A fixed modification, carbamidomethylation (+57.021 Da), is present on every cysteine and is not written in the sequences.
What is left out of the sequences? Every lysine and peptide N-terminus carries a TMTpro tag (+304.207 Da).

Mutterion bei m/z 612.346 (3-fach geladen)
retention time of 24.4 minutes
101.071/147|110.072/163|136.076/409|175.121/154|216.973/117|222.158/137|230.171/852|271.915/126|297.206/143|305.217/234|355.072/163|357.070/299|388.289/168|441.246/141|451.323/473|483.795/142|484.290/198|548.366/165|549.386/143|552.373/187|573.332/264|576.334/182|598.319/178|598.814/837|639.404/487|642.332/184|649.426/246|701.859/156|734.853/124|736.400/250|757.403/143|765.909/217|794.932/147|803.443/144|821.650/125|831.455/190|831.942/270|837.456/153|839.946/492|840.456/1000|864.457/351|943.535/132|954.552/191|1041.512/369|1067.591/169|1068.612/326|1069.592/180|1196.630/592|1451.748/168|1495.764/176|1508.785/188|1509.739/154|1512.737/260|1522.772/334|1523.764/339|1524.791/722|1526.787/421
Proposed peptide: REYQLSDSTK
Certainty: probable, 90%
Alternative assignments: none found
Matched intensity: 31%
Cleavages seen: 4 of 9
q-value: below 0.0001
From protein: Guanine nucleotide-binding protein G(q) subunit alpha (Gnaq, P21279)
Labelled peaks:
| m/z | ion |
|---|---|
| 101.071 | imm(Q) |
| 136.076 | imm(Y) |
| 305.217 | whole tag |
| 441.246 | b4^2 |
| 451.323 | y1 |
| 552.373 | y2 |
| 573.332 | b2-NH3 |
| 598.814 | b7^2 |
| 639.404 | y3 |
| 642.332 | b8^2 |
| 736.400 | b3-NH3 |
| 864.457 | b4-NH3 |
| 954.552 | y6 |
| 1196.630 | b7 |

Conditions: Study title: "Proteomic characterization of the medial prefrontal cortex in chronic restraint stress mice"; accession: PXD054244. Species sampled: Mus musculus. Recorded for this sample: material: medial prefrontal cortex. Digestion: trypsin. Mass spectrometer: Orbitrap Fusion Lumos.